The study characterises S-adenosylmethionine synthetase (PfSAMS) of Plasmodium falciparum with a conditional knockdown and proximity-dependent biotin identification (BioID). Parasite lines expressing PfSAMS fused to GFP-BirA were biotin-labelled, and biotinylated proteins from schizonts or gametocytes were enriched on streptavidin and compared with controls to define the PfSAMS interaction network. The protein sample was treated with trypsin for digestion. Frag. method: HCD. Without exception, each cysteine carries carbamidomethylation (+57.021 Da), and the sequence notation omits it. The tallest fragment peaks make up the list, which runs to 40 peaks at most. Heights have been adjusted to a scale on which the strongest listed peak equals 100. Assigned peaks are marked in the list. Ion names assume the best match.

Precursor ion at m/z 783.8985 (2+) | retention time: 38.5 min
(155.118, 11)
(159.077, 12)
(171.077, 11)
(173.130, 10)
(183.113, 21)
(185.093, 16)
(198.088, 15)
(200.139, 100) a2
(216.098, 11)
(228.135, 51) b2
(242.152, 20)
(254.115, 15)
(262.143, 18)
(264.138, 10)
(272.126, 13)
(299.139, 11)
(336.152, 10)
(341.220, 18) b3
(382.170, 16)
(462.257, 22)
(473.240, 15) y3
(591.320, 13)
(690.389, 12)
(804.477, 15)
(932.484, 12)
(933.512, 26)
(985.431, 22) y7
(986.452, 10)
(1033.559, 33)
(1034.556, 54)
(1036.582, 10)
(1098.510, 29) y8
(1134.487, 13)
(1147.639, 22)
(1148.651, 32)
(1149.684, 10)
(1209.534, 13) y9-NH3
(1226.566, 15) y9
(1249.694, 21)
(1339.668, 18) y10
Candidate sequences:
1. NIIQLYDSFYYK (90%)
Modifications: none | Molecular formula: C76H107N15O21 | Monoisotopic mass: 1565.7766 Da | Cleavages seen: 5 of 11 | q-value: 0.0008 | Order not shown by the fragments: N1-I2, Y6-F9, Y10-K12